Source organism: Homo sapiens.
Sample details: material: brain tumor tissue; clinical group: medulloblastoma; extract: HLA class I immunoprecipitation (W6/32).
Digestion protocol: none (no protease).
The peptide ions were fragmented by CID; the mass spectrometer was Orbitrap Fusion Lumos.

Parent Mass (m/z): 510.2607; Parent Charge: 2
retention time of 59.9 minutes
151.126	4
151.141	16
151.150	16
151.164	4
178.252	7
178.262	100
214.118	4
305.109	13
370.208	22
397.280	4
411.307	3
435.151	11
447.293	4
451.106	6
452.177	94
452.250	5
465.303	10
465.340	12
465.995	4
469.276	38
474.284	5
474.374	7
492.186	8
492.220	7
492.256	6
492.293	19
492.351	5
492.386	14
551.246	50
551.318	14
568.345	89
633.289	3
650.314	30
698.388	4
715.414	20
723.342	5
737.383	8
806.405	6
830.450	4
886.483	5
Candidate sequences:
- NVGVVVFGND [confident, 99%]
Modifications: none | Mass error: -1.5 ppm | Matched intensity: 59% | Bond coverage: 6 of 9 | Species: Homo sapiens | Measured neutral mass: 1018.507 Da
Marked peaks: 214.12: b2; 305.11: y3; 370.21: b4; 435.15: y4-NH3; 452.18: y4; 452.25: b5-NH3; 469.28: b5; 551.25: y5; 551.32: b6-NH3; 568.35: b6; 633.29: y6-NH3; 650.31: y6; 698.39: b7-NH3; 715.41: b7; 806.41: y8; 886.48: b9